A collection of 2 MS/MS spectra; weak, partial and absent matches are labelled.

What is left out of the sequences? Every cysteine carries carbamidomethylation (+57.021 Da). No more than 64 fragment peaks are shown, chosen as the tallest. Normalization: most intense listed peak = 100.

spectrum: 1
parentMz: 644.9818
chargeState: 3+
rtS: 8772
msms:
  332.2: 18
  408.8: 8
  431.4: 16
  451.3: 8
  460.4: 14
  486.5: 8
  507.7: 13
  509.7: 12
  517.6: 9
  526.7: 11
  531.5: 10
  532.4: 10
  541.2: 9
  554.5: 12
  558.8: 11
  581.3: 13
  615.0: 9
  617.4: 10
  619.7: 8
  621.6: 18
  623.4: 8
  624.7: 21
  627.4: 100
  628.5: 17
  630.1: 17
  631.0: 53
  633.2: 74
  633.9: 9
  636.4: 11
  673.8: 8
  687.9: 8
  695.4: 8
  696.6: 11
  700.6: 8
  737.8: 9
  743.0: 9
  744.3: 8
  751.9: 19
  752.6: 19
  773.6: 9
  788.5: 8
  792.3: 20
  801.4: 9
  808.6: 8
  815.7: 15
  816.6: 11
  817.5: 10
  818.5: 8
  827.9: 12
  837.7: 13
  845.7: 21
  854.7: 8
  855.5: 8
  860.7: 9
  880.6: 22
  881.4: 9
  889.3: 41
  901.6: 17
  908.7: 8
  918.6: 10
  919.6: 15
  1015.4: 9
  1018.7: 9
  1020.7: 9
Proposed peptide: (+43.01)-LSTDLDNAAATWEAVANK
Estimated probability: 0.80
Ions assigned: 332.2 -> y3, 431.4 -> y4, 631.0 -> y6, 918.6 -> y8, 623.4 -> y12++, 845.7 -> y16++, 889.3 -> y17++, 460.4 -> b4, 1015.4 -> b10, 558.8 -> b11++, 751.9 -> b14++, 801.4 -> b15++

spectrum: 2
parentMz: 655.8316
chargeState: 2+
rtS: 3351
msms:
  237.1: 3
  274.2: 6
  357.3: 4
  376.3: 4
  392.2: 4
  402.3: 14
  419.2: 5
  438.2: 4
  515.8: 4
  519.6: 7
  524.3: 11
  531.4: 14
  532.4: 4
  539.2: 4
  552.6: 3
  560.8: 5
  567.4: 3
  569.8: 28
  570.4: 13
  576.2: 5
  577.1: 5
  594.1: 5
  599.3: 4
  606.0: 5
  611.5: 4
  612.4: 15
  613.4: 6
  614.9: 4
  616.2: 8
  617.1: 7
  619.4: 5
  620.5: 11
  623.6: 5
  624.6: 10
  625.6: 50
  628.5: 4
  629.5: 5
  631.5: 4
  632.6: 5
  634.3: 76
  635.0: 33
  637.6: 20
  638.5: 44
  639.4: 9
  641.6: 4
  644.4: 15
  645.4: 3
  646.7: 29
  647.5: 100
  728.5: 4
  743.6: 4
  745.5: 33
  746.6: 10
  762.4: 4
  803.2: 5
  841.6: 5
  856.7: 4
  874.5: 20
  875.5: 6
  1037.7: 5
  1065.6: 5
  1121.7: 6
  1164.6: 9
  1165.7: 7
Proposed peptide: (+43.01)-ETYETIERVK
Estimated probability: 0.80
Ions assigned: 402.3 -> y3, 531.4 -> y4, 644.4 -> y5, 745.5 -> y6, 874.5 -> y7, 1037.7 -> y8, 569.8 -> y9++, 274.2 -> b2, 1065.6 -> b8, 1164.6 -> b9, 728.5 -> y6-NH3, 1121.7 -> y9-NH3, 419.2 -> b3-H2O, 762.4 -> b6-H2O, 646.7 -> precursor-H2O++, 532.4 -> y4 isotope, 645.4 -> y5 isotope, 746.6 -> y6 isotope, 875.5 -> y7 isotope, 1165.7 -> b9 isotope

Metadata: Organism of origin: Bacillus subtilis subsp. subtilis str. 168. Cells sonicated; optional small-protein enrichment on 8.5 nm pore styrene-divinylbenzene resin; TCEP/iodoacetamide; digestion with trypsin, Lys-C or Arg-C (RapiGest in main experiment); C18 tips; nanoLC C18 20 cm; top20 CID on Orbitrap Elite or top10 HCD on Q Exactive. The sample: strain: 168 trp+; material: cells; extract: Lys-C digest; method: LTQ Orbitrap Elite, CID. Digestion was done with trypsin. Fragmentation mode: CID. Low-resolution MS/MS; allow 0.5 m/z on fragment masses.